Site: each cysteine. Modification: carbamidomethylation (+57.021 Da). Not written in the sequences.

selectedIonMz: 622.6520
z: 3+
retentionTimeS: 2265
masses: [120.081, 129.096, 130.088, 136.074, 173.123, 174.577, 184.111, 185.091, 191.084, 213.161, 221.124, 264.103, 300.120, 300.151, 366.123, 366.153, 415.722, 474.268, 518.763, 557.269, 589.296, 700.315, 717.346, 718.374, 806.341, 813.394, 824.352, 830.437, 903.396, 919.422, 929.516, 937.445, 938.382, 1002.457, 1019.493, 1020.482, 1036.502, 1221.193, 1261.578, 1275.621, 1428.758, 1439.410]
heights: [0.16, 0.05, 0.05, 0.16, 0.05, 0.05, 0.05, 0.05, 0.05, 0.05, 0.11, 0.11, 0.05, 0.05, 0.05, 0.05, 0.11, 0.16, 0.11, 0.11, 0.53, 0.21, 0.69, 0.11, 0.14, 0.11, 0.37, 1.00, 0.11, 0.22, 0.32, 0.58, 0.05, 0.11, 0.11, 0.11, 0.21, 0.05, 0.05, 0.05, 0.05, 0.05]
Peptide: TFDQFANLVLQDAVER, probability 90%
Mods: none
Chemical formula: C83H128N22O27
Precursor mass error: +1.2 ppm
Explained intensity: 73%
Backbone bonds with an ion: 6 of 15
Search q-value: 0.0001
Neutral mass: 1864.934 Da
Residues the ladder does not order: T1-N7, A13-R16
Fragment assignments:
ion	m/z
immonium F	120.081
int. LV	213.161
y7++	415.722
y4	474.268
y5	589.296
y6-NH3	700.315
y6	717.346
b7-H2O	806.341
y7-NH3	813.394
b7	824.352
y7	830.437
b8-H2O	919.422
y8	929.516
b8	937.445
b9-NH3	1019.493
b9	1036.502

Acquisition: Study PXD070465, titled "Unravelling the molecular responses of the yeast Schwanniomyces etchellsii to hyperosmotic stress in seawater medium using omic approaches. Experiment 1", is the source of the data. Sample conditions: organism: Schwanniomyces etchellsii; strain: CECT 11406; material: yeast cells. Proteins were digested with trypsin. The experiment used TripleTOF 6600+ as its mass spectrometer.